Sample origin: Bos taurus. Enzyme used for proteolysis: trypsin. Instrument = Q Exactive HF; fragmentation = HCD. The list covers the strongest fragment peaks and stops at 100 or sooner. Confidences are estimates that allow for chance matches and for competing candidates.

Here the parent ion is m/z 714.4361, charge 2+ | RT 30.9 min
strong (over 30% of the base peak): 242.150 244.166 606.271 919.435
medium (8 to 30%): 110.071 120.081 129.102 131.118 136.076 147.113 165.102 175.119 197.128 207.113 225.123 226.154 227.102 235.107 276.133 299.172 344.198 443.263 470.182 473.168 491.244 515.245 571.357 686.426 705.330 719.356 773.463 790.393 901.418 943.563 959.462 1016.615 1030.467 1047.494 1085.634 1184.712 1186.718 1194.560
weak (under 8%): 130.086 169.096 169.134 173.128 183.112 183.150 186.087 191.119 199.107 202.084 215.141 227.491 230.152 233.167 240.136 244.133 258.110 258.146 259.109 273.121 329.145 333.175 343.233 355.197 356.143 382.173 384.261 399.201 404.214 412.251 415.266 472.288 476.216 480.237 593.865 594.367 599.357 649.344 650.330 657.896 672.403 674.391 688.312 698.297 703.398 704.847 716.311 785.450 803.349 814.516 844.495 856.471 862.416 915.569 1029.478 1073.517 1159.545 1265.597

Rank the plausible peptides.
1. LQGITTKPVFVPK	0.99

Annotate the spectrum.
120.081: imm(F); 129.102: y1-H2O; 130.086: y1-NH3; 147.113: y1; 225.123: b2-NH3; 226.154: y2-H2O; 242.150: b2; 244.166: y2; 299.172: b3; 343.233: y3; 344.198: internal PVF; 384.261: a4; 412.251: b4; 443.263: internal PVFV; 472.288: y4-H2O; 593.865: y11 2+; 657.896: y12 2+; 686.426: y6; 814.516: y7; 915.569: y8; 1016.615: y9; 1085.634: b10; 1184.712: b11; 1186.718: y11

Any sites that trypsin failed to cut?
Missed cleavages: none.